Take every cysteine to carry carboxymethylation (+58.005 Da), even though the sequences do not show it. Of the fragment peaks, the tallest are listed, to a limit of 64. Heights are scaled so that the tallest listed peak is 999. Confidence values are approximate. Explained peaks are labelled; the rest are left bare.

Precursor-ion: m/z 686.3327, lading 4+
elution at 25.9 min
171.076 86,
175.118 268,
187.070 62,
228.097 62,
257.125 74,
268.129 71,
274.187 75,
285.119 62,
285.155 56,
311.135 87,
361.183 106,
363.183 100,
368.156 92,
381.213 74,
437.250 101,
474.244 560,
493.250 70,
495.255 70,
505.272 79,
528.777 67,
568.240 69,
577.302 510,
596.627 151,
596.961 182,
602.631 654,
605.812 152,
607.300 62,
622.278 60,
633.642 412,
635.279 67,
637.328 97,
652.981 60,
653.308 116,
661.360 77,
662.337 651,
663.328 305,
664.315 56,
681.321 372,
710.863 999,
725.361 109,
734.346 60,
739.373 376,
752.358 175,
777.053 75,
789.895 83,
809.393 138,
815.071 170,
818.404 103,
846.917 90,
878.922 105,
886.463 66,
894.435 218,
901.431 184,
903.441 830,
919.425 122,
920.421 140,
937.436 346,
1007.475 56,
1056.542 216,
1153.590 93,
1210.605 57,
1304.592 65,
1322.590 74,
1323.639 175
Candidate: none found
Measured neutral mass: 2741.302 Da

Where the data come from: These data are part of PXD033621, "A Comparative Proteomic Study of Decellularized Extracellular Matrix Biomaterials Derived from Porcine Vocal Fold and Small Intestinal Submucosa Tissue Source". Sample organism: Sus scrofa. The sample: material: small intestinal submucosa; treatment: decellularized (commercial). The proteins had been digested by trypsin. MS instrument: Orbitrap Fusion.